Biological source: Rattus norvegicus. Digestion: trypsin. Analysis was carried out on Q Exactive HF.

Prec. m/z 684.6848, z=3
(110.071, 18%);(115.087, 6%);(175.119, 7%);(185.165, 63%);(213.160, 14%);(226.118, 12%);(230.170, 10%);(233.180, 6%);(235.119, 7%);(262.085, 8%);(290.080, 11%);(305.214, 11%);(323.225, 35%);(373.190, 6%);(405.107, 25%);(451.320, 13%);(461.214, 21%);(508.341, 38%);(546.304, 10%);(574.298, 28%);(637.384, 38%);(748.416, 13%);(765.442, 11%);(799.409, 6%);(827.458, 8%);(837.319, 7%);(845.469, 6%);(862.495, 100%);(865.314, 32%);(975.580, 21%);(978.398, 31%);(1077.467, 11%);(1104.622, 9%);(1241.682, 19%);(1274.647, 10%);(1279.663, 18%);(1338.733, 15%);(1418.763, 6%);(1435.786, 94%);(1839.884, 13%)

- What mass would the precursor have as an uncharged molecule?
  A neutral mass of 2051.033 Da follows from (m/z − 1.00728) × 3.

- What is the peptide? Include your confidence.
  LVC(cam)EDPPHELPQEGK(tmtpro)
Confidence: almost certain

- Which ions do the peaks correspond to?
  110.071 [imm H]; 185.165 [a2]; 213.160 [b2]; 226.118 [int(PQ)]; 235.119 [int(PH)]; 262.085 [int(C(cam)E-CO)]; 290.080 [int(C(cam)E)]; 305.214 [tag ion]; 373.190 [b3]; 405.107 [int(C(cam)ED)]; 451.320 [y1]; 461.214 [int(PPHE)]; 508.341 [y2]; 574.298 [int(PPHEL)]; 637.384 [y3]; 748.416 [y4-NH3]; 765.442 [y4]; 845.469 [y5-NH3]; 862.495 [y5]; 975.580 [y6]; 1077.467 [b9]; 1104.622 [y7]; 1241.682 [y8]; 1338.733 [y9]; 1418.763 [y10-NH3]; 1435.786 [y10]; 1839.884 [y13]